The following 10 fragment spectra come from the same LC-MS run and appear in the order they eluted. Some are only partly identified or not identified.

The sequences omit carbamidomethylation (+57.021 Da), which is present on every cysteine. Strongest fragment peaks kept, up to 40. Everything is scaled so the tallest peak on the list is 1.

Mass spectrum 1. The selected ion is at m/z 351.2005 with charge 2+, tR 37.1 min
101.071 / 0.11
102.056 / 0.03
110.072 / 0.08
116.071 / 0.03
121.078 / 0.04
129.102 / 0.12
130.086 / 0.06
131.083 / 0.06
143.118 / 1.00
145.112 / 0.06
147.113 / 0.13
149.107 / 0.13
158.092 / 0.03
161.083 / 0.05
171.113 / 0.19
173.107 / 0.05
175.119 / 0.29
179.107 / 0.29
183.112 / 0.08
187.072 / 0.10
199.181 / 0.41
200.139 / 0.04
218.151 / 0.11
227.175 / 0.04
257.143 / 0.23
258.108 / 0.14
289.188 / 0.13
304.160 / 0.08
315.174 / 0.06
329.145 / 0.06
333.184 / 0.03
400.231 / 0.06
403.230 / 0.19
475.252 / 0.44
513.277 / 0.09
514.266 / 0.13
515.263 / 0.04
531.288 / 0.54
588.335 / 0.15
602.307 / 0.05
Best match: GIQNAAK
P(correct): 95%
Fragment matches: 101.071 imm Q, 129.102 y1-18, 130.086 y1-17, 143.118 a2, 147.113 y1, 171.113 b2, 200.139 y2-18, 218.151 y2, 289.188 y3, 403.230 y4, 514.266 y5-17, 531.288 y5

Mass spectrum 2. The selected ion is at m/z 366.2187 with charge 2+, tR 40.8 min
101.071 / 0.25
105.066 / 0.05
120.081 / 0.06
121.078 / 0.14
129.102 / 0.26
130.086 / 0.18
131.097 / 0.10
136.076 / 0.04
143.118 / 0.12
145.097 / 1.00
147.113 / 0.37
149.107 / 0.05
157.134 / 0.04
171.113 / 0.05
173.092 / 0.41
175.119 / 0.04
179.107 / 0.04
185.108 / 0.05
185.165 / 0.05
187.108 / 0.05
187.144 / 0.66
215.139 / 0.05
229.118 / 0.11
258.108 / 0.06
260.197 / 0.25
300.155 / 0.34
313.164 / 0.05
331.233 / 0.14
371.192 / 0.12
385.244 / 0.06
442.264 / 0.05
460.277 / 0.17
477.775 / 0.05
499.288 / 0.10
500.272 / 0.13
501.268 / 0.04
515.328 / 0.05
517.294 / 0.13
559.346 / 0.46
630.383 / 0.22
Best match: TAVEAIK
P(correct): 98%
Fragment matches: 129.102 y1-18, 130.086 y1-17, 143.118 int(AV-28), 145.097 a2, 147.113 y1, 171.113 int(AV), 173.092 b2, 229.118 int(VE), 260.197 y2, 300.155 int(AVE), 331.233 y3, 371.192 int(AVEA), 442.264 y4-18, 460.277 y4, 559.346 y5, 630.383 y6

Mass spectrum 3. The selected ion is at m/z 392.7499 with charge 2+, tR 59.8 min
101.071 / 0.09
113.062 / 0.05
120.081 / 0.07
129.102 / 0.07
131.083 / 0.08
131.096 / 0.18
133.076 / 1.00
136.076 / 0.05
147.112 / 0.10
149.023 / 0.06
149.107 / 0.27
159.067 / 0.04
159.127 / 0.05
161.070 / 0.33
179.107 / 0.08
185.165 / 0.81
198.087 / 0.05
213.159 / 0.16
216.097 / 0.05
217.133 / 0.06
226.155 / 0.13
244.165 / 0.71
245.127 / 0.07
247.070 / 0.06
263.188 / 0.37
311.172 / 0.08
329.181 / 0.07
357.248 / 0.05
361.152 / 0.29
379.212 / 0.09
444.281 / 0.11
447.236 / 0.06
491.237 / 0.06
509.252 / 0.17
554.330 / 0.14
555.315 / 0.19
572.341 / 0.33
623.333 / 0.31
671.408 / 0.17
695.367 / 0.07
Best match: LVQSLPK
P(correct): 98%
Fragment matches: 101.071 imm Q, 129.102 y1-18, 147.112 y1, 185.165 a2, 213.159 b2, 226.155 y2-18, 244.165 y2, 311.172 int(QSL-18), 329.181 int(QSL), 357.248 y3, 444.281 y4, 554.330 y5-18, 555.315 y5-17, 572.341 y5, 671.408 y6

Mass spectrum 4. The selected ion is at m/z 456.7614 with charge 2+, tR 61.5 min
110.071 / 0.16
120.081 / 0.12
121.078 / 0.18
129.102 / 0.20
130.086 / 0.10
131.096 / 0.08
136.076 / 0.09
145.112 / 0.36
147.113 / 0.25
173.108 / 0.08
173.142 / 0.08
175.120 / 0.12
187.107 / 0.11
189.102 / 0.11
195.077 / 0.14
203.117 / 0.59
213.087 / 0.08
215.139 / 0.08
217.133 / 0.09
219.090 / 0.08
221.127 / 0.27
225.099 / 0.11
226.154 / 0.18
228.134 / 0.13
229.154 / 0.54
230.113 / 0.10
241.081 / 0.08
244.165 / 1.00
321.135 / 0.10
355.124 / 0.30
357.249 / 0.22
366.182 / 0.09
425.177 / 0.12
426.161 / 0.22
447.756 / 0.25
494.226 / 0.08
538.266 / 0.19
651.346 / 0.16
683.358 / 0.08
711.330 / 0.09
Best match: QENAILPK
P(correct): 75%
Fragment matches: 129.102 y1-18, 130.086 y1-17, 147.113 y1, 226.154 y2-18, 230.113 a2, 241.081 b2-17, 244.165 y2, 355.124 b3-17, 357.249 y3, 425.177 b4-18, 426.161 b4-17, 447.756 precursor-18^2, 538.266 b5-18, 651.346 b6-18

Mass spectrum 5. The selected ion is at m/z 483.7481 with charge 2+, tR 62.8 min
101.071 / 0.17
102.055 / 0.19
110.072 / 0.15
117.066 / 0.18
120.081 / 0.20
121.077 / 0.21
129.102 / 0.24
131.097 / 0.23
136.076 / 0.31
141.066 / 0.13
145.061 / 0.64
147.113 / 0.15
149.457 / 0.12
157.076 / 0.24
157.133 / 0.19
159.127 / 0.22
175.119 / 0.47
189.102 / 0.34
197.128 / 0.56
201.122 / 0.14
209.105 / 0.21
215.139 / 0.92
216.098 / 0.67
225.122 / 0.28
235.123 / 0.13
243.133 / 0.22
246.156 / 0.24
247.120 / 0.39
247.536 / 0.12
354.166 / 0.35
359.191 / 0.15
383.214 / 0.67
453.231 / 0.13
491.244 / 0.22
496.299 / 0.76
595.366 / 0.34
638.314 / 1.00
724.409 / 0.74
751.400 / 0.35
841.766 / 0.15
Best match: SGAIFDQTK
P(correct): 90%
Fragment matches: 101.071 imm Q, 117.066 a2, 120.081 imm F, 129.102 y1-18, 145.061 b2, 147.113 y1, 216.098 b3, 359.191 y3-17, 491.244 y4, 638.314 y5, 751.400 y6
Another precursor seems to contribute: ELEVIHAR (2+), giving 175.119 y1, 243.133 b2, 246.156 y2, 383.214 y3, 496.299 y4, 595.366 y5, 724.409 y6

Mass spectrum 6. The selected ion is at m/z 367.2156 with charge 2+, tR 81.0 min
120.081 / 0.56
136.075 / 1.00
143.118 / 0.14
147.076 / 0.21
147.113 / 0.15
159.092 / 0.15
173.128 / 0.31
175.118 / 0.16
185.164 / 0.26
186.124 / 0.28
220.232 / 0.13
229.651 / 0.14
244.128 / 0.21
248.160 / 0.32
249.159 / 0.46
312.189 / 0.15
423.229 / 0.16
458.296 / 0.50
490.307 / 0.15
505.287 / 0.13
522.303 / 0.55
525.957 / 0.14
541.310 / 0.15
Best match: none found

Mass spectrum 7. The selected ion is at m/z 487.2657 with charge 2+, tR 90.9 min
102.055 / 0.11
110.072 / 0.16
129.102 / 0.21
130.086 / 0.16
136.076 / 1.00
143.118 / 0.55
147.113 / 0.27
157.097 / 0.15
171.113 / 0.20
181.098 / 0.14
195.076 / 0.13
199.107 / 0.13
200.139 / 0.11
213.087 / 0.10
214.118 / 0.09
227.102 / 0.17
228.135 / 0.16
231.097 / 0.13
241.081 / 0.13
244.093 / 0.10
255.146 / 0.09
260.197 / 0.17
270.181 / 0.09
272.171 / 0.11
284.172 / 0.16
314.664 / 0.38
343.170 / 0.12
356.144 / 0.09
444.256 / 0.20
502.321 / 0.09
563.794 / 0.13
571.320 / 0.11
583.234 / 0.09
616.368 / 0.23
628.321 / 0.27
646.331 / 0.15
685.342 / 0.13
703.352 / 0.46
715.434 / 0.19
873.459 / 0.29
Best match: EEVNELLK
P(correct): 95%
Fragment matches: 102.055 a1, 129.102 y1-18, 130.086 y1-17, 147.113 y1, 231.097 a2, 241.081 b2-18, 260.197 y2, 502.321 y4, 583.234 b5-18, 616.368 y5, 715.434 y6

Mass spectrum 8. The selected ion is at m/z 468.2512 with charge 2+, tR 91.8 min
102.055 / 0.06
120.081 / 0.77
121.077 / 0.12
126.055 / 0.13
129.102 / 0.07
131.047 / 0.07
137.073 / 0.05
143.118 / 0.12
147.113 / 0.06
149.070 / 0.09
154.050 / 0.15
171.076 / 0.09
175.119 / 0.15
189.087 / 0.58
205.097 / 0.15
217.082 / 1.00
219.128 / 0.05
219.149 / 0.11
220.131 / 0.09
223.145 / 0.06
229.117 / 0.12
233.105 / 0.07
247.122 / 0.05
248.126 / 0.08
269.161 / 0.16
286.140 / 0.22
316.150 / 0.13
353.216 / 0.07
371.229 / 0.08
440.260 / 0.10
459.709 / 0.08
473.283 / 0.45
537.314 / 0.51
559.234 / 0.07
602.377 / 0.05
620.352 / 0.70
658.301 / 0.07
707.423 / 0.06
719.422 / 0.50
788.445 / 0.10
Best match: ISDFGLQR
P(correct): 35%
Fragment matches: 120.081 imm F, 175.119 y1, 316.150 b3, 473.283 y4, 620.352 y5

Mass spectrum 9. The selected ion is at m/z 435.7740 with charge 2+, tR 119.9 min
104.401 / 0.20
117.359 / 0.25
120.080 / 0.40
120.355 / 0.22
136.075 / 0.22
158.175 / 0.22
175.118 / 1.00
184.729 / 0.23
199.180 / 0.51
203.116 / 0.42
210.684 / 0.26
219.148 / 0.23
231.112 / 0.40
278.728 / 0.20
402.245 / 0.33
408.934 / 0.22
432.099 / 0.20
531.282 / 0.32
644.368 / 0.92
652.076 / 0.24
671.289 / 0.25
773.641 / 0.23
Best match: LLLELNR
P(correct): 40%
Lower-ranked matches: LLIEINR - 40%
Fragment matches for the leading candidate: 175.118 y1, 199.180 a2, 402.245 y3, 531.282 y4, 644.368 y5

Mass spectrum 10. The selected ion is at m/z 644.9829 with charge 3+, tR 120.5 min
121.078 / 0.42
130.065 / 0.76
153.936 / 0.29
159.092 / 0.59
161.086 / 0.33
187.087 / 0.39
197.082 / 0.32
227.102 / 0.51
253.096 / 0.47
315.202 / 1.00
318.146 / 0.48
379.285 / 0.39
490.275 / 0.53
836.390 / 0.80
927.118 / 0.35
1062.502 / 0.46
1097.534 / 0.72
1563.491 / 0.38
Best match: RAVYWCPELQAEDPAK
P(correct): 65%
Fragment matches: 159.092 imm W, 227.102 int(PE), 315.202 y3, 490.275 b4, 836.390 b6, 1062.502 b8, 1097.534 y10

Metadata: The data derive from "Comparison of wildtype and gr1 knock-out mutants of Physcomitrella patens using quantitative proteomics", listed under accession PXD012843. Organism of origin: Physcomitrium patens. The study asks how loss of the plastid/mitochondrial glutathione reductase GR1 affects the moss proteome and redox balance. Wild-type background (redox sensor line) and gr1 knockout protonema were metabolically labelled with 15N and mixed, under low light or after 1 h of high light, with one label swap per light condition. 15N metabolic labelling of protonema, mill homogenisation, SDS extraction, FASP tryptic digestion; nanoLC C18 50 cm gradient on Q Exactive Plus, positive mode, top-12 HCD data-dependent acquisition. The proteins underwent trypsin digestion. MS2 fragmentation method: HCD.